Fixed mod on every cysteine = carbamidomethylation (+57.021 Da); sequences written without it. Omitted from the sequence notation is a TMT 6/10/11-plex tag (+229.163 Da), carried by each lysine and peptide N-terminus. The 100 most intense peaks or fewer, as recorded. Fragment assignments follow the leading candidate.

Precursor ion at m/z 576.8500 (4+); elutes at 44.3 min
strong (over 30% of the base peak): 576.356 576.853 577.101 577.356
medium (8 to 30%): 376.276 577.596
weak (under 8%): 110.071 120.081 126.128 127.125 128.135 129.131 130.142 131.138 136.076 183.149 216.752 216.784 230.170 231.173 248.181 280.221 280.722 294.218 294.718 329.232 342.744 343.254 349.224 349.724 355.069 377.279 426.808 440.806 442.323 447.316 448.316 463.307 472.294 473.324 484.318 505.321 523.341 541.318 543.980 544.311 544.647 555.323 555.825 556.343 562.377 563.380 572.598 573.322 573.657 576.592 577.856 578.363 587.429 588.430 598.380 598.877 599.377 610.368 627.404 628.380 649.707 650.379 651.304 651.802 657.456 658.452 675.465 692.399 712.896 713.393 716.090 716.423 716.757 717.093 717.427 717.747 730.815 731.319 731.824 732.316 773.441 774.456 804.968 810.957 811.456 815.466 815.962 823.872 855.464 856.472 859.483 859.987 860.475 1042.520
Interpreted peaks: [(126.13, "tag reporter"), (127.13, "tag reporter"), (128.14, "tag reporter"), (129.13, "tag reporter"), (130.14, "tag reporter"), (131.14, "tag reporter"), (230.17, "intact tag"), (231.17, "intact tag M+1"), (294.22, "b1 2+"), (294.72, "b1 2+ M+1"), (329.23, "y4-H2O 2+"), (342.74, "b2 2+"), (376.28, "y1"), (377.28, "y1 M+1"), (440.81, "b4 2+"), (463.31, "y2"), (484.32, "b5 2+"), (555.32, "y8 2+"), (555.83, "y8 2+ M+1"), (562.38, "y3"), (563.38, "y3 M+1"), (572.60, "prec-NH3 4+"), (576.85, "prec 4+"), (577.10, "prec 4+ M+1"), (577.36, "prec 4+ M+2"), (587.43, "b1"), (588.43, "b1 M+1"), (598.38, "b7 2+"), (598.88, "b7 2+ M+1"), (599.38, "b7 2+ M+2"), (657.46, "y4-H2O"), (675.47, "y4"), (712.90, "y11 2+"), (713.39, "y11 2+ M+1"), (810.96, "y13 2+"), (811.46, "y13 2+ M+1"), (815.47, "b11 2+"), (815.96, "b11 2+ M+1"), (859.48, "y14 2+"), (859.99, "y14 2+ M+1")]
Peptide call: KPPVSVEPSLDIVSK + a sodium ion in place of a proton (+21.982 Da) (site open)
Conf.: highly likely, 90%
Protein: Ribosome-binding protein 1 (Rrbp1, F1M853) | Residues: 1146-1160 | Taxon: Rattus norvegicus | Measured neutral mass: 2303.371 Da

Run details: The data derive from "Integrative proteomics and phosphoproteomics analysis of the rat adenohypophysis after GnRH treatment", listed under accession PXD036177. Source species: Rattus norvegicus. Digestion protease: trypsin. The instrument in this experiment was Q Exactive HF; ions were fragmented by HCD.